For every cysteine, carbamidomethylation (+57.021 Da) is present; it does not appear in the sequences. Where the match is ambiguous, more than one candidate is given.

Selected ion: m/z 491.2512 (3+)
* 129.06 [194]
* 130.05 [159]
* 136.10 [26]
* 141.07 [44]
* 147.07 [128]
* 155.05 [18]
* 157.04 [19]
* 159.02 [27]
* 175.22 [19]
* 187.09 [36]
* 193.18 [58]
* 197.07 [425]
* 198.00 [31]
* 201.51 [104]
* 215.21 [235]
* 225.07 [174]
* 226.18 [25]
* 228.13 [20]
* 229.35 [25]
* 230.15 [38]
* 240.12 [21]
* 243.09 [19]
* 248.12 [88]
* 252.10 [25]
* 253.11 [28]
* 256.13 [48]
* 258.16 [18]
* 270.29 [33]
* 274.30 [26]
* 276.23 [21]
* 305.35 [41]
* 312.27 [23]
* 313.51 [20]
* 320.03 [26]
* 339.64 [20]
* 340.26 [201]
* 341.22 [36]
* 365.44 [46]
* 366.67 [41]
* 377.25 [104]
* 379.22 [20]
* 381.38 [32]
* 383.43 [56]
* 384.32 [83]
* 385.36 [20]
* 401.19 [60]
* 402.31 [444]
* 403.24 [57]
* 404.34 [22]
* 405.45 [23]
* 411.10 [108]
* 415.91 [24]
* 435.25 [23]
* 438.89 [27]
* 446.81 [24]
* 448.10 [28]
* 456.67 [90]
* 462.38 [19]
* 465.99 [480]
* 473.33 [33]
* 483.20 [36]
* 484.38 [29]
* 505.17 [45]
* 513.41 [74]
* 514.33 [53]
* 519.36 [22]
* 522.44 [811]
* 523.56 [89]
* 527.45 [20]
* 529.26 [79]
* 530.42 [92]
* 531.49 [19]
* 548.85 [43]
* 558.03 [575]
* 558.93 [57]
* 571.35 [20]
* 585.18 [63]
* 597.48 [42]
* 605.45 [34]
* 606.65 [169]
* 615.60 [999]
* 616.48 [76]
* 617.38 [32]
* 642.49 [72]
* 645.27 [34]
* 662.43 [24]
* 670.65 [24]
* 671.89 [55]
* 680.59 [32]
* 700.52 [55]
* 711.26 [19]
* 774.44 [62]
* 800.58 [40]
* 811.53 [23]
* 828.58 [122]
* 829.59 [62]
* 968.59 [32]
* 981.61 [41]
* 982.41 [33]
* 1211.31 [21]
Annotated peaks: y1-18 129.06, y1 147.07, y4^2+ 201.51, a2 or b4^2+ 215.21, b2-18 225.07, y2-18 230.15, y2 248.12, b3-18 340.26, y4-18 384.32, y4-18 iso1 385.36, y4 402.31, y4 iso1 403.24, y9-18^2+ 456.67, y9^2+ 465.99, y5 473.33, y10^2+ 522.44, y6 530.42, y6 iso1 531.49, y11^2+ 558.03, y12-18^2+ or y12-17^2+ 606.65, y12^2+ 615.60, y7 645.27, y13^2+ 671.89, y8 774.44
Candidate: ELDALREDGAPGTK, high
PTMs: none; Elemental formula: C61H102N18O24; Calculated mass: 1470.7314 Da; Error: +0.2 ppm; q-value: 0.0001; From protein: Adenylosuccinate synthetase (purA, B7L289); Location: 113-126; Taxon: Methylorubrum extorquens; Residues whose order the peaks leave open: P11-G12

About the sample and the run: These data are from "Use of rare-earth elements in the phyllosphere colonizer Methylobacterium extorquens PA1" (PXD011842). The sample derives from Methylorubrum extorquens PA1. Recorded for this sample: strain: PA1; material: bacterial cells. Enzymatic digestion was performed using trypsin. The fragmentation method was HCD, and the measurements were made on Orbitrap Fusion. Fragment masses are of low resolution, good to about 0.5 m/z.